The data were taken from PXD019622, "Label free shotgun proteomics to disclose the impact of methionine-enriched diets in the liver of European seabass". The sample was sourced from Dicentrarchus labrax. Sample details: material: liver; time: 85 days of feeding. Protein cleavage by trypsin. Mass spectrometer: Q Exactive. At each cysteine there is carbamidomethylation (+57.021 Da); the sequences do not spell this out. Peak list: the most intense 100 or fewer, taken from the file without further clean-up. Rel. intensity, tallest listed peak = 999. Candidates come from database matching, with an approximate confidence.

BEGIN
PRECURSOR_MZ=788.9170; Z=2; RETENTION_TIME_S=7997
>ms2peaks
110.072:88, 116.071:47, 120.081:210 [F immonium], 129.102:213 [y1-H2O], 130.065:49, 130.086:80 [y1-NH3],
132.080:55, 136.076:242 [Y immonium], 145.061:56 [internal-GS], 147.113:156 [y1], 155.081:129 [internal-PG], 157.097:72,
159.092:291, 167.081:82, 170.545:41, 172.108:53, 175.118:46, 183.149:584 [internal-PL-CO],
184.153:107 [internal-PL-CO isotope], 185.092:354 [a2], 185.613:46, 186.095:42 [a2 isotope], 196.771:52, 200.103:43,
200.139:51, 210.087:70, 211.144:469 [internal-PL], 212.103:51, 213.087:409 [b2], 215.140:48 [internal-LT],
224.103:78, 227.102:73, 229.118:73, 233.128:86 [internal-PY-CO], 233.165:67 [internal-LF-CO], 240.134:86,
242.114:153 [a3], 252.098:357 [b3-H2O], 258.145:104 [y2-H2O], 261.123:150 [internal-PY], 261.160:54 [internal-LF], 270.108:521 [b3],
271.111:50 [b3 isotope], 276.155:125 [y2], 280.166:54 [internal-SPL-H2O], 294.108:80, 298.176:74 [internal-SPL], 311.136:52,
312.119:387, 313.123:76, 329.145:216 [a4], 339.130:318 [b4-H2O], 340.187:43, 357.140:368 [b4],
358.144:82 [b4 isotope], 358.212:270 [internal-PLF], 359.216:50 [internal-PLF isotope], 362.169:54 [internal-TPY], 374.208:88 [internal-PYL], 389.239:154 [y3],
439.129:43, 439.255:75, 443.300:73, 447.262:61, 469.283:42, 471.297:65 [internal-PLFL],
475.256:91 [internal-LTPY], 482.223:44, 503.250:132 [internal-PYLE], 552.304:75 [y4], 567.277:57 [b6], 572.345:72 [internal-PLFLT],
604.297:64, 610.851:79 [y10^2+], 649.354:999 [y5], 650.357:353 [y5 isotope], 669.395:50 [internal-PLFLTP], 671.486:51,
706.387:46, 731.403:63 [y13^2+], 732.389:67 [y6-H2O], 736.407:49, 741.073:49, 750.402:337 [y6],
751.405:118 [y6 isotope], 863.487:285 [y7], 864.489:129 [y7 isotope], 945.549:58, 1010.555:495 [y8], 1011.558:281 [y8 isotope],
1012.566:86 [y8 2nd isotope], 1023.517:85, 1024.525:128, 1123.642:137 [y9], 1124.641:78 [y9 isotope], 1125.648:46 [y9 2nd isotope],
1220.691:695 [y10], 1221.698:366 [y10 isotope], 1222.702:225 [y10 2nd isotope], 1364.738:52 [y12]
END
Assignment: DPGSPLFLTPYLEK
Assignment confidence: very strong, 99%
PTMs: none
Formula: C75H113N15O22
Error: +0.6 ppm
Matched intensity: 80%
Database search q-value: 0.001
Taxon: Dicentrarchus labrax
Termini: one end was not made by the enzyme
Order not fixed by the main ion series: none